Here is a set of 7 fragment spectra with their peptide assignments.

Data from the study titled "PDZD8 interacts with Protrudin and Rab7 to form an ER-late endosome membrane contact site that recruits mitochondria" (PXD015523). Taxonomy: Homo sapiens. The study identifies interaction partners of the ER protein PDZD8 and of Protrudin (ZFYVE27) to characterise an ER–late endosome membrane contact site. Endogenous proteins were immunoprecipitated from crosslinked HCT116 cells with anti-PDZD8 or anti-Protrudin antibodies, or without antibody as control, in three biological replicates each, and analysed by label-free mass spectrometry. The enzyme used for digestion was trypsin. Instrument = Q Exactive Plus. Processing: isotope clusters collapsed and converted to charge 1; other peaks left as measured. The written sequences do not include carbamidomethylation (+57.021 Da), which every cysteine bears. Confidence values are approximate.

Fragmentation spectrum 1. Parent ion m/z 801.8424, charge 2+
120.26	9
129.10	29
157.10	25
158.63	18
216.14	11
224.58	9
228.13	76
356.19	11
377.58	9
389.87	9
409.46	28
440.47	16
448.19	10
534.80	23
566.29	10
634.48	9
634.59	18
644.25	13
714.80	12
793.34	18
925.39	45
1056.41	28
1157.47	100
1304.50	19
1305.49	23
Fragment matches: a2 at 129.10 | b2 at 157.10 | b3 at 228.13 | y4 at 566.29 | y10-NH3++ at 644.25 | y7 at 925.39 | y9 at 1157.47 | y10 at 1304.50
Likeliest peptide: GVAAM(+15.99)TMDEDYQQK, 90%

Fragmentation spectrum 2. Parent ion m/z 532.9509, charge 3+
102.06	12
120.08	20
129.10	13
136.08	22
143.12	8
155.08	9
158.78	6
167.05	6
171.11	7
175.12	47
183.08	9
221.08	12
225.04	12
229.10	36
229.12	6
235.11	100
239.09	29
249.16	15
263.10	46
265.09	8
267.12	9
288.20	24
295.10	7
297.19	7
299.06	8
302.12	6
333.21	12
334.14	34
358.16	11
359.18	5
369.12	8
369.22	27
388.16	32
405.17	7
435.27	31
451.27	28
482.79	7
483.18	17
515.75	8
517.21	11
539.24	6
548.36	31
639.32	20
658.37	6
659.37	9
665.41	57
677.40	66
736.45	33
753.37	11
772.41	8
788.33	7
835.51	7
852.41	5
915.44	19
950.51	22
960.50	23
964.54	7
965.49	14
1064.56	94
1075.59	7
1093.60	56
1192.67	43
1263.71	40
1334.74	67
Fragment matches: E immonium at 102.06 | F immonium at 120.08 | int AV-CO at 143.12 | int AV at 171.11 | y1 at 175.12 | int VE at 229.12 | a2 at 235.11 | b2 at 263.10 | int PAK at 297.19 | y6++ at 333.21 | b3 at 334.14 | int VEE at 358.16 | y3 at 369.22 | b4 at 405.17 | y9++ at 482.79 | y6 at 665.41 | y7 at 736.45 | y8 at 835.51 | y10-H2O at 1075.59 | y10 at 1093.60 | y11 at 1192.67 | y12 at 1263.71 | y13 at 1334.74
Likeliest peptide: DFAAVEEVAPAKPPR, 99%

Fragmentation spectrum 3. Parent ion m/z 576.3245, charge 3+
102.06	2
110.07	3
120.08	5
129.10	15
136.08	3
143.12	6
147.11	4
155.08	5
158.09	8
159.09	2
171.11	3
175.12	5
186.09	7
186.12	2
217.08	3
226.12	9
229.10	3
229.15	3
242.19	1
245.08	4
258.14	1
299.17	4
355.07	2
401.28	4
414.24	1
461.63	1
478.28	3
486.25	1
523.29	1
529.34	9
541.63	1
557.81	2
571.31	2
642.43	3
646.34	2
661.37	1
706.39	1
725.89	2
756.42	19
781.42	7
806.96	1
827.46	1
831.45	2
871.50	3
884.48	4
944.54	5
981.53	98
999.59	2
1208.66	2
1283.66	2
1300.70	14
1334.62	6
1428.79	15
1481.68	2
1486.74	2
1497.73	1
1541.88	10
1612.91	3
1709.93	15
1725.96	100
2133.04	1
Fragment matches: a2 at 158.09 | W immonium at 159.09 | y1 at 175.12 | b2 at 186.09 | b3 at 299.17 | y3 at 401.28 | b8++ at 486.25 | y4 at 529.34 | y9++ at 557.81 | y5 at 642.43 | y11-NH3++ at 706.39 | y13++ at 806.96 | y7 at 871.50 | y8 at 999.59 | y10-NH3 at 1283.66 | y10 at 1300.70 | y11 at 1428.79 | y12 at 1541.88 | y13 at 1612.91
Likeliest peptide: NALKWDKDNLQILR, 99%

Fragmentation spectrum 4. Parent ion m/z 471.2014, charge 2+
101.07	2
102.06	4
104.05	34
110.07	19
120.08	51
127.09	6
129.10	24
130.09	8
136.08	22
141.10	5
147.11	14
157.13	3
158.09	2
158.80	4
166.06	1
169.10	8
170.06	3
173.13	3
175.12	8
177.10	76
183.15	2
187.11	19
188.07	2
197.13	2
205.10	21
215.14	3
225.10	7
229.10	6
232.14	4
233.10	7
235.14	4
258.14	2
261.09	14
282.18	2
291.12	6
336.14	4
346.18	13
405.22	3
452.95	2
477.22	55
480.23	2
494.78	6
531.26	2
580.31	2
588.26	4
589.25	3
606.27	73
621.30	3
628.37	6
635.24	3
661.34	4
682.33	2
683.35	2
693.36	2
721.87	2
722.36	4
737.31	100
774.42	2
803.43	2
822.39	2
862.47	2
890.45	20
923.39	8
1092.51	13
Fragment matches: E immonium at 102.06 | M immonium at 104.05 | F immonium at 120.08 | y1-NH3 at 158.09 | y1 at 175.12 | a2 at 177.10 | b2 at 205.10 | y2 at 232.14 | int ME-CO at 233.10 | int ME at 261.09 | b3 at 336.14 | y3 at 346.18 | y4 at 477.22 | y5-H2O at 588.26 | y5-NH3 at 589.25 | y5 at 606.27 | y6 at 737.31
Likeliest peptide: GFMEMNGR, 99%

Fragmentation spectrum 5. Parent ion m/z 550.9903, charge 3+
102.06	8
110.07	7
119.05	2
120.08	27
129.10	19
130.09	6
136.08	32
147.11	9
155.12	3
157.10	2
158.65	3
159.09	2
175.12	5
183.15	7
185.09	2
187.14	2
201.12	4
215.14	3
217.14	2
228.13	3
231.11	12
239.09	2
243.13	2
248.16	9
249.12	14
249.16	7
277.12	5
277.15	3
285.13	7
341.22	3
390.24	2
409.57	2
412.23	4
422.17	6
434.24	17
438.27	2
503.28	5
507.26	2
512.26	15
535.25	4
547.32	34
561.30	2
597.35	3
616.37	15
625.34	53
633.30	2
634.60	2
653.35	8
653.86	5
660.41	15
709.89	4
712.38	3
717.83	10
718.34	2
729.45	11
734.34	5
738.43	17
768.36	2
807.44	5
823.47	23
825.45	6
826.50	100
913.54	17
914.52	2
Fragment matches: E immonium at 102.06 | H immonium at 110.07 | F immonium at 120.08 | y1-H2O at 129.10 | y1-NH3 at 130.09 | y1 at 147.11 | int GV at 157.10 | int SP at 185.09 | int LS at 201.12 | int IE-CO at 215.14 | int LN at 228.13 | int IE at 243.13 | b2 at 285.13 | int LLN at 341.22 | int PLLN at 438.27 | y4 at 503.28 | b5 at 512.26 | a6 at 597.35 | y5 at 616.37 | b6 at 625.34 | y6 at 729.45 | b7 at 738.43 | b8-H2O at 807.44 | b8 at 825.45 | y7 at 826.50 | y8 at 913.54
Likeliest peptide: FHGVAILSPLLNIEK, 99%

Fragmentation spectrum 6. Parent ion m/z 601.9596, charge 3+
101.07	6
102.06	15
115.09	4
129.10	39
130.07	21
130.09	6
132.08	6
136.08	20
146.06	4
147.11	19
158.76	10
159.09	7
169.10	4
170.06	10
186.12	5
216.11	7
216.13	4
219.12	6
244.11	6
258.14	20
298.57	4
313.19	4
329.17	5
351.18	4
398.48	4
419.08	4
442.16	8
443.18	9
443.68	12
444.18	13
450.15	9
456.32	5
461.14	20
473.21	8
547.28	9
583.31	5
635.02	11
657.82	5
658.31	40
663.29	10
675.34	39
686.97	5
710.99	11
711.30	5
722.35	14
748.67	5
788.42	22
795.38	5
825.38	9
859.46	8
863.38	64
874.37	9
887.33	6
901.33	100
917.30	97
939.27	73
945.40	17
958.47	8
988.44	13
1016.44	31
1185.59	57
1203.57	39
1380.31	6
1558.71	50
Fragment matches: Q immonium at 101.07 | E immonium at 102.06 | y1-H2O at 129.10 | y1-NH3 at 130.09 | y1 at 147.11 | W immonium at 159.09 | int ALQ at 313.19 | y6-H2O++ at 329.17 | b8++ at 473.21 | y5 at 547.28 | y12-H2O++ at 657.82 | y6-NH3 at 658.31 | y6 at 675.34 | y7 at 788.42 | y8 at 859.46 | b7 at 874.37 | b8 at 945.40 | b9 at 1016.44
Likeliest peptide: GREEWESAALQNANTK, 90%

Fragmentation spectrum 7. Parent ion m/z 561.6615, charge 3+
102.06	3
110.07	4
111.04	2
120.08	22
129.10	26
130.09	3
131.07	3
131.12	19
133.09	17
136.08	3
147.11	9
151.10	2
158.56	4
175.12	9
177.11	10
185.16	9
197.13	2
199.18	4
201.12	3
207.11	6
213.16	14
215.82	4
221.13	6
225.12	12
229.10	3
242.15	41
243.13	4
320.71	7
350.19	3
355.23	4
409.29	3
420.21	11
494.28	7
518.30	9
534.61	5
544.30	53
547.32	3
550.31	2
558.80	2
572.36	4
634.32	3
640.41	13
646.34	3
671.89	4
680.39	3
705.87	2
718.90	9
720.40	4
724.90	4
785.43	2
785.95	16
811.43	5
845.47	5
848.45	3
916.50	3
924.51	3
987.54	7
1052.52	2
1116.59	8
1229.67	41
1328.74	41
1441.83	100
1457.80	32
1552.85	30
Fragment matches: E immonium at 102.06 | y1-H2O at 129.10 | y1-NH3 at 130.09 | y1 at 147.11 | int LV-CO at 185.16 | int LV at 213.16 | b2-NH3 at 225.12 | b2 at 242.15 | int LE at 243.13 | b3 at 355.23 | y10++ at 494.28 | y11++ at 558.80 | y6 at 646.34 | y8 at 845.47 | y10 at 987.54 | y11 at 1116.59 | y12 at 1229.67 | y13 at 1328.74 | y14 at 1441.83 | y15-NH3 at 1552.85
Likeliest peptide: LQLVLEAAAKADEALK, 99%